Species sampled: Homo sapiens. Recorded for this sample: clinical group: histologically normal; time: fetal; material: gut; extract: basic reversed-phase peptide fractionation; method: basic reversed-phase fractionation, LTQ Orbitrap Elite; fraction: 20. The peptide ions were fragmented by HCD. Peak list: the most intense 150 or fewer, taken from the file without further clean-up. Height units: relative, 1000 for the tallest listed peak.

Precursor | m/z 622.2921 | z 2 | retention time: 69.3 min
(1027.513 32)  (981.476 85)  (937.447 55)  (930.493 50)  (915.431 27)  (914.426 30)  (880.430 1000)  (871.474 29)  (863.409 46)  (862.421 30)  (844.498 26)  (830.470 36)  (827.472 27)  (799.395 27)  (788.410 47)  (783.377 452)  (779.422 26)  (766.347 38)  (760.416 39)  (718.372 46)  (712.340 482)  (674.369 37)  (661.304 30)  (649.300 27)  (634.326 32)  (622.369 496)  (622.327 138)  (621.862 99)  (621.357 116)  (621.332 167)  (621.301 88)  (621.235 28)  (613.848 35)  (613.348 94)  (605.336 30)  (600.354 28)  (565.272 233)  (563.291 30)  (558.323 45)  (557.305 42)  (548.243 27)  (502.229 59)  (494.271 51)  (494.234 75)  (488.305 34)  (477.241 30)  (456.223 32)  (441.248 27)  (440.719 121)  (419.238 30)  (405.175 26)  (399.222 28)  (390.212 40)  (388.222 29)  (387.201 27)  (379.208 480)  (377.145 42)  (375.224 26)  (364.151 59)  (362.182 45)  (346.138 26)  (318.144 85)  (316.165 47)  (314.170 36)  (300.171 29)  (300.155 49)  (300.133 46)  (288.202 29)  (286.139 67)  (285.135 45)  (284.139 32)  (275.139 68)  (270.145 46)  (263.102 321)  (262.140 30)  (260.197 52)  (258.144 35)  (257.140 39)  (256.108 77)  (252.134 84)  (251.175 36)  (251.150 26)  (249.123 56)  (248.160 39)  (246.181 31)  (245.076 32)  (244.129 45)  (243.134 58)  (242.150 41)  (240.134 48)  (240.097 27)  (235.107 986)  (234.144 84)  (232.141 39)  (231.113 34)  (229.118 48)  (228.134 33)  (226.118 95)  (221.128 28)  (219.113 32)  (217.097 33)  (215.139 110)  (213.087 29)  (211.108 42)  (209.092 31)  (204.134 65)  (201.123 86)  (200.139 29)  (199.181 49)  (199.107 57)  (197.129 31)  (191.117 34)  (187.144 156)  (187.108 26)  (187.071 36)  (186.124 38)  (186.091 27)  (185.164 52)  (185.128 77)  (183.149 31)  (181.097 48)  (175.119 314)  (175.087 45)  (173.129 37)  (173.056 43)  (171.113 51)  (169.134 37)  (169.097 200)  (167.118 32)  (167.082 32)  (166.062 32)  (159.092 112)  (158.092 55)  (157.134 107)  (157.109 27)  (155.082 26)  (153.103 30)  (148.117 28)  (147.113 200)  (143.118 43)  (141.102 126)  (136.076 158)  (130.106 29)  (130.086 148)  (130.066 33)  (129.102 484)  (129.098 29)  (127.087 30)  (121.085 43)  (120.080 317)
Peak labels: [(880.430, "y_8"), (235.107, "a_2"), (712.340, "y_6"), (379.208, "y_3"), (783.377, "y_7"), (263.102, "b_2"), (120.080, "Imm-F"), (175.119, "y_1"), (565.272, "y_5"), (169.097, "internal-PA"), (141.102, "internal-PA-CO"), (440.719, "y_8++"), (981.476, "y_9"), (252.134, "internal-TPA-H2O"), (494.234, "y_4"), (502.229, "internal-PAFAD"), (364.151, "b_3"), (199.107, "internal-TP"), (249.123, "internal-FT"), (158.092, "y_1-NH3"), (171.113, "internal-TP-CO"), (181.097, "internal-TP-H2O"), (316.165, "internal-PAF"), (863.409, "y_8-NH3"), (270.145, "internal-TPA"), (362.182, "y_3-NH3"), (121.085, "Imm-F isotope"), (232.141, "y_2"), (766.347, "y_7-NH3"), (187.071, "internal-AD"), (191.117, "internal-AF-CO"), (231.113, "internal-FT-H2O"), (219.113, "internal-AF"), (862.421, "y_8-H2O"), (221.128, "internal-FT-CO"), (387.201, "internal-PAFA"), (649.300, "internal-PAFADF"), (548.243, "y_5-NH3"), (157.109, "y_1-H2O"), (346.138, "b_3-H2O"), (405.175, "internal-AFAD")]
First choice: DFTPAFADFGR (confidence 99%)
Theoretical neutral mass: 1242.5669 Da | Error: +2.2 ppm | Intensity explained: 50% | Backbone bonds with an ion: 9 of 10 | Source protein: Eukaryotic translation initiation factor 4 gamma 3 (EIF4G3, O43432) | Taxon: Homo sapiens | Measured neutral mass: 1242.570 Da | Residues whose order the peaks leave open: D1-F2